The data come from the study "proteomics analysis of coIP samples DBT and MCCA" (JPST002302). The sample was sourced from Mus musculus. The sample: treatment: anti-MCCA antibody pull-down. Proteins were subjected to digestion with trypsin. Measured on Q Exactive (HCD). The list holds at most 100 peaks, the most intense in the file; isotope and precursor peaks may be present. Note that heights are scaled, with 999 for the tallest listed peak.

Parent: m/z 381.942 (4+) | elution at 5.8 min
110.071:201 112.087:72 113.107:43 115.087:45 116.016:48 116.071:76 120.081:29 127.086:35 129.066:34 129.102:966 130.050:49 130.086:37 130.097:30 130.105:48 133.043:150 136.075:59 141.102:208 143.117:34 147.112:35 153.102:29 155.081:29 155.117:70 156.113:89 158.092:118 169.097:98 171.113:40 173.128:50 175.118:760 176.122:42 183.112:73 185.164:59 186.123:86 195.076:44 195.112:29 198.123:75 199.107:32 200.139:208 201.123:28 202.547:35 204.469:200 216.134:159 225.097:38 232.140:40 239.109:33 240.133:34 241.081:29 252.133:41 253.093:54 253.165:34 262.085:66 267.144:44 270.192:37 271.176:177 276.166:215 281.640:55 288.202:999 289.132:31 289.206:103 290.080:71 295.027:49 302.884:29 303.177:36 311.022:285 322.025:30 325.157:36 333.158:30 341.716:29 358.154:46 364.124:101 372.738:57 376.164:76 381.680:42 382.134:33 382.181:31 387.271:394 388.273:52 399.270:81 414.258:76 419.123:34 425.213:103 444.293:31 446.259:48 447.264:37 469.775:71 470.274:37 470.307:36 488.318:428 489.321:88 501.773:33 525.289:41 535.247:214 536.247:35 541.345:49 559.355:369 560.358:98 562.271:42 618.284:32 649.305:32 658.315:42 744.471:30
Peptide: SKC(cam)EEM(ox)K(cam)ATVIR (probable, 90%)
Mods: carbamidomethylation on C3, oxidation on M6 and carbamidomethylation on K7; Molecular formula: C61H109N19O22S2; Intensity explained: 49%; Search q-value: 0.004; Neutral mass: 1523.739 Da
Identified fragments: 288.20 is y_2 | 175.12 is y_1 | 488.32 is y_4 | 387.27 is y_3 | 559.36 is y_5 | 271.18 is y_2-NH3 | 216.13 is b_2 | 133.04 is imm. C(cam) | 158.09 is y_1-NH3 | 289.21 is y_2 13C | 560.36 is y_5 13C | 489.32 is y_4 13C | 376.16 is b_3 | 414.26 is y_7-CH4SO^2+ | 198.12 is b_2-H2O | 183.11 is TV-H2O internal | 112.09 is imm. R-NH3 | 290.08 is C(cam)E internal | 262.09 is C(cam)E-CO internal | 372.74 is y_6^2+ | 388.27 is y_3 13C | 173.13 is TV-CO internal | 541.35 is y_5-H2O | 446.26 is y_7^2+ | 358.15 is b_3-H2O | 176.12 is y_1 13C | 270.19 is y_2-H2O | 470.31 is y_4-H2O | 419.12 is C(cam)EE internal | 501.77 is y_8-H2O^2+ | 199.11 is b_2-NH3 | 289.13 is KC(cam) internal | 744.47 is y_6 | 333.16 is M(ox)K(cam) internal | 201.12 is TV internal